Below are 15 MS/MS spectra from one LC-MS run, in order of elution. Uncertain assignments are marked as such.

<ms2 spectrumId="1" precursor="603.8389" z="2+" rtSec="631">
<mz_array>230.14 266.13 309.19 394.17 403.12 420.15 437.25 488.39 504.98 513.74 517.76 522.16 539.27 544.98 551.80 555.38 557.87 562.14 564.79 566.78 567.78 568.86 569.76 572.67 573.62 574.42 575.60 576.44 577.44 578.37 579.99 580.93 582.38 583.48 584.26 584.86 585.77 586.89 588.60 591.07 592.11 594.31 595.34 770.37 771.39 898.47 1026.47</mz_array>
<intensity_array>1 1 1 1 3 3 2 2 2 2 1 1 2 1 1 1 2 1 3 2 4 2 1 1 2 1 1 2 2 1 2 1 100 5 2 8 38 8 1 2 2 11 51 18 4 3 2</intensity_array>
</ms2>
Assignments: 770.37 y7 | 898.47 y8 | 1026.47 y9 | 420.15 b3-17 | 771.39 y7 13C
Sequence: [+43.0058]-HQKPVLTGQR
Reliability: long shot, 35%
Lower-ranked matches: something else [likely, 65%]

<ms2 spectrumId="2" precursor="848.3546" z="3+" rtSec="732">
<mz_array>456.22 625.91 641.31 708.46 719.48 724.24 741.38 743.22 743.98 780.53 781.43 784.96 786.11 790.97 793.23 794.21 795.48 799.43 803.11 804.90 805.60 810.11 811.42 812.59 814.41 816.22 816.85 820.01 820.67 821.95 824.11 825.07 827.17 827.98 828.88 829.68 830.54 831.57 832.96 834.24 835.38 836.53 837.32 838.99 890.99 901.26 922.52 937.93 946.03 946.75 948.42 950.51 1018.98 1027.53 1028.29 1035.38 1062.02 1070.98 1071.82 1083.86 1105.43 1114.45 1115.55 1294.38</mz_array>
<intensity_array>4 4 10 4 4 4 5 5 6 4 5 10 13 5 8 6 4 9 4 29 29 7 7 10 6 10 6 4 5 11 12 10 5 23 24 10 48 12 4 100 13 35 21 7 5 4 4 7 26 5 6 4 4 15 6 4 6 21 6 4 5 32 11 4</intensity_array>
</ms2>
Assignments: 456.22 y4 | 641.31 y6 | 948.42 y9 | 625.91 y12^2 | 741.38 y15^2 | 784.96 y16^2 | 946.03 y19^2 | 1027.53 y20^2 | 1070.98 y21^2 | 1114.45 y22^2 | 786.11 y23^3
Sequence: [+43.0058]-SGQSSYGQHSSGSSQSSGYGQHGSR
Reliability: long shot, 35%
Lower-ranked matches: something else [likely, 65%]

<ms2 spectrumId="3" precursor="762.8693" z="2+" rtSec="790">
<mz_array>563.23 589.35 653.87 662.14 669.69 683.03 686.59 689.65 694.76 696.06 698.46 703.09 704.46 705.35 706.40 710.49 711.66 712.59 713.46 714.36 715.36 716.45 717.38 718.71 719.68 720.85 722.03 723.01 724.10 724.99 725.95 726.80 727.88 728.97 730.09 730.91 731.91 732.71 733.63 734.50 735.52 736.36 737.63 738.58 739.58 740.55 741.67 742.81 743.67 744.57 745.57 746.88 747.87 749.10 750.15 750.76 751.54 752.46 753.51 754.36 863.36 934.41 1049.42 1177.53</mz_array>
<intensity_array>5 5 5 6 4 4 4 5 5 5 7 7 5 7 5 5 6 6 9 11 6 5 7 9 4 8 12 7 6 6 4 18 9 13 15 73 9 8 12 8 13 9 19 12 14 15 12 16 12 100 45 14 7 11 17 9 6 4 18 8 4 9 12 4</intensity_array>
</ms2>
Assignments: 934.41 y9 | 1049.42 y10 | 1177.53 y11
Sequence: M[+15.9949]AEKDANSVTSSLR
Reliability: near certain, 99%

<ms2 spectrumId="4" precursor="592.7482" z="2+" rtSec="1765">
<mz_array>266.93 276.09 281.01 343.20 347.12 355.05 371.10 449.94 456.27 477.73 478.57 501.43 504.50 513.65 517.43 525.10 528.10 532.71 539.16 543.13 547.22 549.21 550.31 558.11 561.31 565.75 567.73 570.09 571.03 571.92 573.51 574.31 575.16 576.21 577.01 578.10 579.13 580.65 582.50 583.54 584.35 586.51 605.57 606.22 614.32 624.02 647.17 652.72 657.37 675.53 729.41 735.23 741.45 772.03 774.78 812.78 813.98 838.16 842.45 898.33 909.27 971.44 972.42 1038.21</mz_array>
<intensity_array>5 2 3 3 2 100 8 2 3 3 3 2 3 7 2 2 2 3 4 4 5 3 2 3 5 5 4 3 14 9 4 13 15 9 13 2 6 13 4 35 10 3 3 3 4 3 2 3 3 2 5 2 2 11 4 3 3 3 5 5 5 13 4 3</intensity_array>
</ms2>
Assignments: 276.09 y2 | 347.12 y3 | 606.22 y5 | 735.23 y6 | 898.33 y7 | 579.13 b4 | 838.16 b6 | 909.27 b7 | 1038.21 b8 | 583.54 p-18^2
Sequence: [+43.0058]-DQYEQMAEK
Reliability: likely, 75%
Lower-ranked matches: something else [long shot, 25%]

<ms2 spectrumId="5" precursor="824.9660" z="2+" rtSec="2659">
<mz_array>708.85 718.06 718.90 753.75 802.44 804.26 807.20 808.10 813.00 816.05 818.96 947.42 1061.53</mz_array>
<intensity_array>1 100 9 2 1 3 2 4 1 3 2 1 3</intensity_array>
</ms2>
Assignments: none
Sequence: none found

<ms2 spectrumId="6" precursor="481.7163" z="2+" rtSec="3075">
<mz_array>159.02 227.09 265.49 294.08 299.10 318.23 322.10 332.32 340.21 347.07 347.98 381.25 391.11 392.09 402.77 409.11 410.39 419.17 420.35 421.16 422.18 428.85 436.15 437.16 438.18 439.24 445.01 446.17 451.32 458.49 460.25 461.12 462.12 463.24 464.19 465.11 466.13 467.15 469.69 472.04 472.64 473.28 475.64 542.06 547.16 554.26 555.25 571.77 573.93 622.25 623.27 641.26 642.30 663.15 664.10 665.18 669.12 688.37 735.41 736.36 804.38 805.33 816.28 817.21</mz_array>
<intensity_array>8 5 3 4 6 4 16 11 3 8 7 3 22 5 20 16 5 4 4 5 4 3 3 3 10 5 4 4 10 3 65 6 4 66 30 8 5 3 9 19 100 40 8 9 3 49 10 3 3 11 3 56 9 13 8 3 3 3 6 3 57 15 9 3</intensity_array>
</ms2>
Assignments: 554.26 y4 | 641.26 y5 | 804.38 y6 | 402.77 y6^2 | 159.02 b1 | 322.10 b2 | 409.11 b3 | 816.28 b6 | 391.11 b3-18 | 472.64 p-18^2 | 555.25 y4 13C | 642.30 y5 13C | 805.33 y6 13C | 817.21 b6 13C
Sequence: [+43.0058]-DYSPYFK
Reliability: very likely, 85%
Lower-ranked matches: something else [long shot, 15%]

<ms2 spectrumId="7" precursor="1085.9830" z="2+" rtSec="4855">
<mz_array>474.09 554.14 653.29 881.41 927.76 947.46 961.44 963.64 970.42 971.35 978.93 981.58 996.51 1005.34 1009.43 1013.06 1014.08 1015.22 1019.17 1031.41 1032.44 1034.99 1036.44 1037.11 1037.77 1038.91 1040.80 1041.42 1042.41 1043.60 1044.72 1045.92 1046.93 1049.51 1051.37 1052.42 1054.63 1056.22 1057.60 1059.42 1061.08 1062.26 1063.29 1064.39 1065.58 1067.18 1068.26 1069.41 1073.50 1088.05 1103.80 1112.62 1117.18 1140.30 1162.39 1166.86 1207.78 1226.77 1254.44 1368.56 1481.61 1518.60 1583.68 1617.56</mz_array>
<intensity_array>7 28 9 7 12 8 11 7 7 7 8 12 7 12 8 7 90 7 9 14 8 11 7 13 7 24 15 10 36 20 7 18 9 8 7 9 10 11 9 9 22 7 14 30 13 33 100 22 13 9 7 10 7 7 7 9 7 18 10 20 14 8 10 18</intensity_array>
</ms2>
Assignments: 554.14 y4 | 653.29 y5 | 881.41 y7 | 1009.43 y8 | 1254.44 y10 | 1368.56 y11 | 1481.61 y12 | 970.42 y16^2 | 1014.08 y17^2 | 474.09 b4 | 1031.41 b9 | 1162.39 b10 | 1518.60 b13 | 1617.56 b14 | 1032.44 b9 13C
Sequence: [+43.0058]-TSQNSELNNMQDLVEDYK
Reliability: very likely, 85%
Lower-ranked matches: something else [long shot, 15%]

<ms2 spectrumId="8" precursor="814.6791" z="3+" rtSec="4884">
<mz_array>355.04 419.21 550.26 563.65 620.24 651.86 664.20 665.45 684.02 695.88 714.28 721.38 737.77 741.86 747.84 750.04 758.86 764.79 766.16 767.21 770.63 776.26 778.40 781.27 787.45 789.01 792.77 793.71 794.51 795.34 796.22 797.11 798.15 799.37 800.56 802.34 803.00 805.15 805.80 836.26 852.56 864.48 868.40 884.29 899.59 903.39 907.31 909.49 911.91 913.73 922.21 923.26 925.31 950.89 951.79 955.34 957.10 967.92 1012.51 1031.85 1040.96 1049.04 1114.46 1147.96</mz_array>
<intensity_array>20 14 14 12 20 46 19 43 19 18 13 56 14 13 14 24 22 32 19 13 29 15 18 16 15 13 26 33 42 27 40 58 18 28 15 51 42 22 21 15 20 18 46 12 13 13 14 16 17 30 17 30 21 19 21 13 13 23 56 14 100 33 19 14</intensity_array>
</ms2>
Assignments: 550.26 y6 | 664.20 y8 | 721.38 y9 | 868.40 y10 | 925.31 y11 | 737.77 y18^2 | 911.91 y22^2 | 955.34 y23^2 | 1012.51 y25^2 | 1040.96 y26^2 | 1114.46 y27^2 | 419.21 b5 | 620.24 b8 | 1049.04 b26^2 | 836.26 b10-18
Sequence: [+43.0058]-GGGFGGGSSFGGGSGFSGGGFGGGGFGGGR
Reliability: likely, 80%
Lower-ranked matches: something else [long shot, 20%]

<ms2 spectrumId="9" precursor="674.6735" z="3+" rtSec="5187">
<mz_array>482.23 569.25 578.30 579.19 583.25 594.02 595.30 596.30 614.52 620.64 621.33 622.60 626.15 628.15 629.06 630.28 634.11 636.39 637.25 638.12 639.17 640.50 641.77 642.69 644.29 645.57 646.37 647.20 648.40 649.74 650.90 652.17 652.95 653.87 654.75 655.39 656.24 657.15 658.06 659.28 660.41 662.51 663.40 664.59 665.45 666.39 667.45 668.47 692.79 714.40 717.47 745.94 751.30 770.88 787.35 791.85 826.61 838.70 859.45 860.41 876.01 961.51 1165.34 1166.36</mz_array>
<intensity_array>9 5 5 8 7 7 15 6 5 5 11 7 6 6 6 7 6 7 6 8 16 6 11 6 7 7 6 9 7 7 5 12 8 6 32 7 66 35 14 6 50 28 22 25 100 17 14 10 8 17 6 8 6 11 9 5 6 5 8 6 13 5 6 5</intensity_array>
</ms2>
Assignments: 482.23 y4 | 595.30 y5 | 745.94 y13^2 | 876.01 y15^2 | 714.40 b13^2 | 770.88 b14^2 | 664.59 y12^2 or b12^2 | 596.30 y5 13C
Sequence: DGVFLYFEDNAGVIVNNK[+8.0142]
Reliability: likely, 80%
Lower-ranked matches: something else [long shot, 20%]

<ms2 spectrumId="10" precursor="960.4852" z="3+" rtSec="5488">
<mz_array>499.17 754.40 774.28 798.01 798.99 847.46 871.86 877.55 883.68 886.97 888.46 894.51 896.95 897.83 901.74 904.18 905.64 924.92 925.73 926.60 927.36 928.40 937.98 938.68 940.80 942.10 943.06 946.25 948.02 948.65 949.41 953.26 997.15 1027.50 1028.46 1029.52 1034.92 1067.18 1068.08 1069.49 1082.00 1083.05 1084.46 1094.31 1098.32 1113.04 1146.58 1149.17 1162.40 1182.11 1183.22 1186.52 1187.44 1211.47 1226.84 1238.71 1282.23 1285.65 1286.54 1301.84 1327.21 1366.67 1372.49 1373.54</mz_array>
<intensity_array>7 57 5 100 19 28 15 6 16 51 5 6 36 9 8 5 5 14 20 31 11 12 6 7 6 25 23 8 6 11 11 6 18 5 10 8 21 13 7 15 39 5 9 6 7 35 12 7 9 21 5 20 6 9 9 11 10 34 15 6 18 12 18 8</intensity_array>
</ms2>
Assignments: 754.40 y14^2 | 798.01 y15^2 | 847.46 y16^2 | 896.95 y17^2 | 997.15 y19^2 | 1082.00 y21^2 | 1146.58 y22^2 | 1182.11 y23^2 | 1238.71 y24^2 | 1282.23 y25^2 | 774.28 b8 | 1186.52 b12 | 1285.65 b13 | 1372.49 b14 | 499.17 b5-18 | 1069.49 b11-18 | 1187.44 b12 13C | 1286.54 b13 13C | 1373.54 b14 13C
Sequence: [+43.0058]-TATSLAEGLSLVVSPDSIHSVAPENEGR
Reliability: long shot, 35%
Lower-ranked matches: something else [likely, 65%]

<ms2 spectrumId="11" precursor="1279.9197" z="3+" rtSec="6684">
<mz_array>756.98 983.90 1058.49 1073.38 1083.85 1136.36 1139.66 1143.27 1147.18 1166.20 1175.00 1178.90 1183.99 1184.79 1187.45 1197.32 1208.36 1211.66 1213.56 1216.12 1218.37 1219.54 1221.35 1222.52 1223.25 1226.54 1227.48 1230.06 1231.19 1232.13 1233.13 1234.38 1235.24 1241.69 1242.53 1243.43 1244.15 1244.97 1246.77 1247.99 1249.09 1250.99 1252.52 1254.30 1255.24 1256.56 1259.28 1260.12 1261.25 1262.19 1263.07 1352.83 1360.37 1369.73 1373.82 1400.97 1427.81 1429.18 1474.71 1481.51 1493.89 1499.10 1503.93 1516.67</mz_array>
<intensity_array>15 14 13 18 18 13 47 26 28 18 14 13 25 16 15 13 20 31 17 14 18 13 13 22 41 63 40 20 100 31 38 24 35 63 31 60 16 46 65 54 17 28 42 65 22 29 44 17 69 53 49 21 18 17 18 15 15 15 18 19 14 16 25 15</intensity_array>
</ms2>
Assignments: 1139.66 y10 | 1259.28 y23^2
Sequence: IYEGQ[+0.9840]VEVTGDEYNVESIDGQPGAFTC[+57.0215]YLDAGLAR
Reliability: long shot, 10%
Lower-ranked matches: C[+57.0215]SGVLHMVIAEGTSHVESC[+57.0215]SSDEEGGLYEGKGWLR via the M+1 peak [long shot, 10%]; IYEGQVEVTGDEYN[+0.9840]VESIDGQPGAFTC[+57.0215]YLDAGLAR [long shot, 10%]; IYEGQVEVTGDEYNVESIDGQ[+0.9840]PGAFTC[+57.0215]YLDAGLAR [long shot, 10%]; something else [toss-up, 60%]

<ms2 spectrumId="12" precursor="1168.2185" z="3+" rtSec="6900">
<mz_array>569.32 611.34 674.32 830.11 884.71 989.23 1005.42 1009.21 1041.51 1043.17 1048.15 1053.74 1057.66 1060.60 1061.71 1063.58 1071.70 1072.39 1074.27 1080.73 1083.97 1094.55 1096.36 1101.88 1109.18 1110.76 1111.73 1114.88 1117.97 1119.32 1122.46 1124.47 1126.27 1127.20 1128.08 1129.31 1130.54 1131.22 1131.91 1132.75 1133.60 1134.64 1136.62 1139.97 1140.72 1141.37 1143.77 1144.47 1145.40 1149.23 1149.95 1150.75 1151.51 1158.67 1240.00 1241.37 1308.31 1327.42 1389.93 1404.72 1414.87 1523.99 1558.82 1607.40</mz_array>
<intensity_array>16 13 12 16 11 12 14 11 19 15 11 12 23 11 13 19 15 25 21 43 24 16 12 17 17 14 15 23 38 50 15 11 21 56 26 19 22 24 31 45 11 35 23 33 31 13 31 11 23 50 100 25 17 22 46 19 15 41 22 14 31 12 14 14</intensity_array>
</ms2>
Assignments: 674.32 y6 | 1143.77 y10 | 1607.40 b29^2
Sequence: GFDPFM[+15.9949]NLVIDEC[+57.0215]VEMATSGQQNNIGMVVIR via the M+2 peak
Reliability: long shot, 20%
Lower-ranked matches: GFDPFMNLVIDEC[+57.0215]VEM[+15.9949]ATSGQQNNIGMVVIR via the M+2 peak [long shot, 15%]; something else [likely, 65%]
The peaks do not settle the modification site.

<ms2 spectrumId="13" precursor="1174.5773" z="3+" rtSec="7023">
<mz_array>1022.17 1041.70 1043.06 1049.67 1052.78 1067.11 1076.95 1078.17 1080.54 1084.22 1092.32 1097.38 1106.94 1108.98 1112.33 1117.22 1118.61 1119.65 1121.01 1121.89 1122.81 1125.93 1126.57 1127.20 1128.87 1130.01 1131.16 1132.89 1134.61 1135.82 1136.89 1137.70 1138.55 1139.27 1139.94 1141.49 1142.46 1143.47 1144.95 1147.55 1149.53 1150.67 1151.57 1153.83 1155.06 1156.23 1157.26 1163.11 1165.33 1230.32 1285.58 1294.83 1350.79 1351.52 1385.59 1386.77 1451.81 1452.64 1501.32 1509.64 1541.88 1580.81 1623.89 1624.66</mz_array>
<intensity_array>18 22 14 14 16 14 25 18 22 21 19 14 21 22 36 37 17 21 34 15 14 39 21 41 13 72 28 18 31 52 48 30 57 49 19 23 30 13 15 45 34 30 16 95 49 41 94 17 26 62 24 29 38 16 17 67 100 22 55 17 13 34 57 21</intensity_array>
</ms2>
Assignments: 1022.17 y18^2 | 1130.01 y20^2 | 1230.32 y22^2 | 1451.81 y26^2 | 1501.32 y27^2 | 1623.89 y30^2 | 1125.93 y31^3 | 1350.79 y24^2 or b13
Sequence: FQSSAVMALQEASEAYLVGLFEDTNLC[+57.0215]AIHAK[+8.0142]
Reliability: very likely, 85%
Lower-ranked matches: something else [long shot, 15%]

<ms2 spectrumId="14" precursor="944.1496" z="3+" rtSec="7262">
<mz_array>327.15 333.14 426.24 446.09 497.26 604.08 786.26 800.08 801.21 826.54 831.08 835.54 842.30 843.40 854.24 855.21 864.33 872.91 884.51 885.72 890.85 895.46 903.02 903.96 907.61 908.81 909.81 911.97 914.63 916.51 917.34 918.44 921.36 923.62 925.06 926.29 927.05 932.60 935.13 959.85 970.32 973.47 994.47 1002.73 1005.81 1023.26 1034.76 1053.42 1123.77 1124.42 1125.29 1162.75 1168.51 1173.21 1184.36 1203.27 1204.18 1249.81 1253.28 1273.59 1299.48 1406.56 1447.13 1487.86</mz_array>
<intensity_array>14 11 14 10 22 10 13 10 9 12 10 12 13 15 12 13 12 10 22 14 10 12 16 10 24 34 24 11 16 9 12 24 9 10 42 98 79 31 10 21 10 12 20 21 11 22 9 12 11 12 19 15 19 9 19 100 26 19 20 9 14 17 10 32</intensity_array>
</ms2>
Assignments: 333.14 y3 | 446.09 y4 | 994.47 y17^2 | 1023.26 y18^2 | 1203.27 y22^2 | 327.15 b3 | 426.24 b4 | 497.26 b5 | 843.40 b9 | 842.30 b16^2 | 1249.81 b23^2 | 1299.48 b24^2 | 786.26 b8 or b15^2 | 1124.42 y20^2 or b12-18
Sequence: [+43.0058]-GILVASDSGAVELWELDENETLIVSK
Reliability: toss-up, 40%
Lower-ranked matches: something else [toss-up, 60%]

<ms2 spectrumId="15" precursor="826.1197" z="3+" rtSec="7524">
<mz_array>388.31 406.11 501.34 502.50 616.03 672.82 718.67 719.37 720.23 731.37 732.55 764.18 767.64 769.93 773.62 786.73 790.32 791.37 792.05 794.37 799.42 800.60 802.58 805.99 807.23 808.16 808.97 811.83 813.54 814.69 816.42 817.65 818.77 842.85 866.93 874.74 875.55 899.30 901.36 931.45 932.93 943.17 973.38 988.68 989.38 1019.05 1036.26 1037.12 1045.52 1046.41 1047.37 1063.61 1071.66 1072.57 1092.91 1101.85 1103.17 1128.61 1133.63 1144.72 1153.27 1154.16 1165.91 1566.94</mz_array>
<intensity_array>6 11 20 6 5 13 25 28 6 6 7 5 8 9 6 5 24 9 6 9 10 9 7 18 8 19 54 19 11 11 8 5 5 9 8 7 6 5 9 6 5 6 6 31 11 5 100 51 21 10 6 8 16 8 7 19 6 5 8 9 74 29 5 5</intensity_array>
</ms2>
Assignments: 388.31 y3 | 501.34 y4 | 1071.66 y9 | 1128.61 y10 | 672.82 y12^2 | 874.74 y16^2 | 1036.26 y19^2 | 1153.27 y21^2 | 406.11 b3 | 899.30 b8 | 1133.63 b10 | 767.64 b14^2 | 988.68 b18^2 | 1045.52 b19^2 | 1101.85 b20^2 | 1165.91 b21^2 | 502.50 y4 13C | 1072.57 y9 13C
Sequence: [+43.0058]-QYAPLLAVFSSQGQSELILLQK
Reliability: very likely, 85%
Lower-ranked matches: something else [long shot, 15%]

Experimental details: Sample species: Homo sapiens. Experimental condition: strain: HEK293; material: cells; genotype: stable BZW2 expression; extract: anti-FLAG immunoprecipitation. The enzyme used for digestion was trypsin. MS2 spectra: CID, acquired on Orbitrap Fusion. Fragments were measured at unit resolution, so match them within 0.5 m/z.